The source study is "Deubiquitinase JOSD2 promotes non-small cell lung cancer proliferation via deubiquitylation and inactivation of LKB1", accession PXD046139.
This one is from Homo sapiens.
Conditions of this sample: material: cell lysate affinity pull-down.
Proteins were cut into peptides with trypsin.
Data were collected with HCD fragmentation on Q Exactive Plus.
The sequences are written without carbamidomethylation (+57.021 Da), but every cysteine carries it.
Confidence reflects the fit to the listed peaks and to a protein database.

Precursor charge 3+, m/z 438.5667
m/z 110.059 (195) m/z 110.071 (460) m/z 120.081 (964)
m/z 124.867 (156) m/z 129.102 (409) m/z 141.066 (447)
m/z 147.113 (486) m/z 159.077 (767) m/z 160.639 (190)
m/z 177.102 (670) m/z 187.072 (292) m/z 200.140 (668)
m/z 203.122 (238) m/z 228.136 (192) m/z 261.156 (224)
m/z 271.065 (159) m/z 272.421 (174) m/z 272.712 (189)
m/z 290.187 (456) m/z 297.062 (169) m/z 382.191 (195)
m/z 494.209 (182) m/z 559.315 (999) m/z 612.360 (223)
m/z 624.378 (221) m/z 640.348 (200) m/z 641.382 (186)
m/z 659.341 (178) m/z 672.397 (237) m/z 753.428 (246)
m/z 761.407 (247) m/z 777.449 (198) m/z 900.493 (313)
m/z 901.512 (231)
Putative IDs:
  GENLFEIHINK - 99%
Modifications: none
Chemical formula: C59H92N16O18
Theoretical neutral mass: 1312.6776 Da
Error: +0.5 ppm
Matched intensity: 39%
Backbone bonds with an ion: 6 of 10
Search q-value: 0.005
Source protein: Protein fantom (RPGRIP1L, Q68CZ1)
Location: 603-613
Species: Homo sapiens
Observed mass: 1312.678 Da
Order not fixed by the main ion series: G1-E2, N3-L4, I7-I9
Peak labels:
m/z 110.059 (195)(?) m/z 110.071 (460)(H immonium) m/z 120.081 (964)(F immonium)
m/z 124.867 (156)(?) m/z 129.102 (409)(y1-H2O) m/z 141.066 (447)(?)
m/z 147.113 (486)(y1) m/z 159.077 (767)(a2) m/z 160.639 (190)(?)
m/z 177.102 (670)(?) m/z 187.072 (292)(b2) m/z 200.140 (668)(?)
m/z 203.122 (238)(?) m/z 228.136 (192)(?) m/z 261.156 (224)(y2)
m/z 271.065 (159)(?) m/z 272.421 (174)(?) m/z 272.712 (189)(?)
m/z 290.187 (456)(?) m/z 297.062 (169)(?) m/z 382.191 (195)(?)
m/z 494.209 (182)(?) m/z 559.315 (999)(?) m/z 612.360 (223)(?)
m/z 624.378 (221)(y5) m/z 640.348 (200)(?) m/z 641.382 (186)(?)
m/z 659.341 (178)(?) m/z 672.397 (237)(?) m/z 753.428 (246)(y6)
m/z 761.407 (247)(?) m/z 777.449 (198)(?) m/z 900.493 (313)(y7)
m/z 901.512 (231)(?)